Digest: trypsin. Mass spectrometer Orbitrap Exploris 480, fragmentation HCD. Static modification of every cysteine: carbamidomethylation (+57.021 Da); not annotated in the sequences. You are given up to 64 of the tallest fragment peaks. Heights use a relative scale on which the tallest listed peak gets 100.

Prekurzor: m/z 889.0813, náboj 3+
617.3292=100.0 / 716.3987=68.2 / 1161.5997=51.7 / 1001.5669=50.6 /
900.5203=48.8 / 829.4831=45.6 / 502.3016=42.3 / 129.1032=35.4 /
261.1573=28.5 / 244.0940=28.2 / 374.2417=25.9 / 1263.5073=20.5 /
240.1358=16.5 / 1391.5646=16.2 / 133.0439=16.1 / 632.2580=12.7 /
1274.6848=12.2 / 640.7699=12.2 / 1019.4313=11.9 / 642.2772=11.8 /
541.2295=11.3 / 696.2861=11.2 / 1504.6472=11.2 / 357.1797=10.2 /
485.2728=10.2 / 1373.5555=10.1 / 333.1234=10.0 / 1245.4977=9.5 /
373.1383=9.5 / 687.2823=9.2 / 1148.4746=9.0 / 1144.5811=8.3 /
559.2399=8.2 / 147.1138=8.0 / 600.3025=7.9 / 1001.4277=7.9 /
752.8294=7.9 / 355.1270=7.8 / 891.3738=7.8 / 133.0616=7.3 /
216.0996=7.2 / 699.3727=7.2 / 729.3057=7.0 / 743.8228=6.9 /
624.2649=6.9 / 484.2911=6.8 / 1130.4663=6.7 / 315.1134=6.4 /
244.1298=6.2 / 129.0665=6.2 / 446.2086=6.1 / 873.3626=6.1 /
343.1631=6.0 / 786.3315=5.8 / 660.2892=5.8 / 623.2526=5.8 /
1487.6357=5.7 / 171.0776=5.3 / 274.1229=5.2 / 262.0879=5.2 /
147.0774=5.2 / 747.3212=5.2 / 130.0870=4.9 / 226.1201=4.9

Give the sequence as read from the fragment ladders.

The precursor at m/z 889.0813 with charge 3+ has a neutral mass of 2664.222 Da.

y-ion series, C-terminus onward, starting at 19.018 (water plus a proton):
y1 147.1138: +128.0960 = K
y2 261.1573: +114.0435 = N
y3 374.2417: +113.0844 = L/I
y4 502.3016: +128.0599 = Q
y5 617.3292: +115.0276 = possibly D
y6 716.3987: +99.0695 = V
y7 829.4831: +113.0844 = L/I
y8 900.5203: +71.0372 = A
y9 1001.5669: +101.0466 = T
y10 1161.5997: +160.0328 = C(+57.02)
y11 1274.6848: +113.0851 = L/I
From the end of the y ladder to the whole peptide (MH+): 1390.54 = an open gap

b ladder from the N-terminus, baseline proton = 1.007:
b? 559.2399: +558.2326 = an open gap
b? 660.2892: +101.0493 = T
b? 747.3212: +87.0320 = S
b? 891.3738: +144.0526 = a gap (could be G + S, in either order)
b? 1019.4313: +128.0575 = Q
b? 1148.4746: +129.0433 = E
b? 1263.5073: +115.0327 = D
b? 1391.5646: +128.0573 = Q
b? 1504.6472: +113.0826 = L/I

What the steps support is {558.2326}TS{144.0526}QEDQLCTALV{115.0276}QLNK; they leave the rest open. L is written for L/I.

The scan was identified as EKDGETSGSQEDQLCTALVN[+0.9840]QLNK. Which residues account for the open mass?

- EKDGE: calculated 558.229, observed 558.2326
- GS: calculated 144.053, observed 144.0526
- N[+0.9840]: calculated 115.027, observed 115.0276
Total: 2664.218 Da calculated, 2664.222 Da from the precursor.

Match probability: 98%
Marked peaks: 129.1032 is y1-18 | 130.0870 is y1-17 | 133.0439 is immonium C(cam) | 147.1138 is y1 | 216.0996 is internal SQ | 240.1358 is b2-18 | 244.0940 is internal DQ | 244.1298 is y2-17 | 261.1573 is y2 | 262.0879 is internal CT | 274.1229 is internal LC | 315.1134 is internal CTA-18 | 333.1234 is internal CTA | 343.1631 is internal VN[+0.9840]Q | 355.1270 is internal QED-18 | 357.1797 is internal DQL | 373.1383 is internal QED | 374.2417 is y3 | 446.2086 is internal LCTA | 484.2911 is y4-18 | 485.2728 is y4-17 | 502.3016 is y4 | 541.2295 is b5-18 | 559.2399 is b5 | 600.3025 is y5-17 | 617.3292 is y5 | 623.2526 is b12-18(2+) | 632.2580 is b12(2+) | 642.2772 is b6-18 | 660.2892 is b6 | 687.2823 is b13-18(2+) | 696.2861 is b13(2+) | 699.3727 is y6-17 | 716.3987 is y6 | 729.3057 is b7-18 | 743.8228 is b14-18(2+) | 747.3212 is b7 | 752.8294 is b14(2+) | 786.3315 is b8-18 | 829.4831 is y7 | 873.3626 is b9-18 | 891.3738 is b9 | 900.5203 is y8 | 1001.4277 is b10-18 | 1001.5669 is y9 | 1019.4313 is b10 | 1130.4663 is b11-18 | 1144.5811 is y10-17 | 1148.4746 is b11 | 1161.5997 is y10 | 1245.4977 is b12-18 | 1263.5073 is b12 | 1274.6848 is y11 | 1373.5555 is b13-18 | 1391.5646 is b13 | 1487.6357 is b14-17 | 1504.6472 is b14